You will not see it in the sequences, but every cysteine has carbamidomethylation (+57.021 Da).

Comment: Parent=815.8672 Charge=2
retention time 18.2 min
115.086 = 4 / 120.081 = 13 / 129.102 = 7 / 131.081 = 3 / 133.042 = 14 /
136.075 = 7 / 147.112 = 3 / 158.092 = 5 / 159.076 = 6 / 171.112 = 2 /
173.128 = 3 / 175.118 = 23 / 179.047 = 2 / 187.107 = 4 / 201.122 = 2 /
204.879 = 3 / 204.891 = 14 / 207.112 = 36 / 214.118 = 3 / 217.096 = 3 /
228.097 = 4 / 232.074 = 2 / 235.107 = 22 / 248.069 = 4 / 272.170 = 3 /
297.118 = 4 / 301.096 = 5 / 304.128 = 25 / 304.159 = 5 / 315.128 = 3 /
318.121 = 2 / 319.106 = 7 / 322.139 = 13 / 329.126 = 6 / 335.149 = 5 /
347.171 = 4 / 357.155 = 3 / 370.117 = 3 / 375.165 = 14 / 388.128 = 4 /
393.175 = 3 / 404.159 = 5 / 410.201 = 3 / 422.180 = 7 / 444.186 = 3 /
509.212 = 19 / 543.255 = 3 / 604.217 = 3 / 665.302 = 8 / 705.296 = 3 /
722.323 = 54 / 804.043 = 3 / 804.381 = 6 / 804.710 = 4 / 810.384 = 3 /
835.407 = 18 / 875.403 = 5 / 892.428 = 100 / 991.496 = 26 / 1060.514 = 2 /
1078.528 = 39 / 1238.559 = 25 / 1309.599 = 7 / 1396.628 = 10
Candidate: SFSACSVGLGK(fo)SSCR
Confidence: 0.90
Not ruled out: none
Molecular formula: C65H107N21O24S2; Error: -2.5 ppm; Backbone bonds with an ion: 13 of 14; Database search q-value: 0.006; Observed mass: 1629.720 Da; Residues the ladder does not order: S1-F2
Fragment assignments:
ion	m/z
F immonium	120.081
SA-CO internal	131.081
C(cam) immonium	133.042
y1-NH3+	158.092
SA internal	159.076
GL internal	171.112
y1+	175.118
SV internal	187.107
a2+	207.112
GK(fo) internal	214.118
b2-H2O+	217.096
AC internal	232.074
b2+	235.107
CS internal	248.069
SAC-H2O internal	301.096
b3-H2O+	304.128
y2-NH3+	318.121
SAC internal	319.106
b3+	322.139
y2+	335.149
b4-H2O+	375.165
b4+	393.175
CSVG internal	404.159
y3+	422.180
y4+	509.212
y5+	665.302
y6-NH3+	705.296
y6+	722.323
y7+	835.407
y8-NH3+	875.403
y8+	892.428
y9+	991.496
y10-H2O+	1060.514
y10+	1078.528
y11+	1238.559
y12+	1309.599
y13+	1396.628

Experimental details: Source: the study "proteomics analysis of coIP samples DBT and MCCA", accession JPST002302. The analysed material came from Mus musculus. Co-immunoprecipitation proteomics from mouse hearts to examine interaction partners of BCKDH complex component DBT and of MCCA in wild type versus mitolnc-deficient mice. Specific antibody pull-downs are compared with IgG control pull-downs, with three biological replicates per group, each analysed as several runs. The digestion used trypsin. Spectra from Q Exactive, fragmentation method HCD.